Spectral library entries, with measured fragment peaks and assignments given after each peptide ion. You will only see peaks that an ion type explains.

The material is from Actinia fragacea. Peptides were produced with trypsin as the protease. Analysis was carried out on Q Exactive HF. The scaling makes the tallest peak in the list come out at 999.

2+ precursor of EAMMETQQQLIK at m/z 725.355
101.07   207 "immonium Q",
102.06   225 "a1",
104.05   815 "immonium M",
129.10   706 "y1-H2O",
130.09   340 "y1-NH3",
147.11   795 "y1",
173.09   726 "a2",
183.08   260 "b2-H2O",
201.09   999 "b2",
260.20   307 "y2",
261.09   223 "ME internal",
314.12   595 "b3-H2O",
332.13   612 "b3",
373.28   193 "y3",
629.39   191 "y5",
757.45   289 "y6",
858.51   837 "y7",
969.53   223 "y8-H2O",
987.55   954 "y8",
1118.59   794 "y9"
Confidence: 99%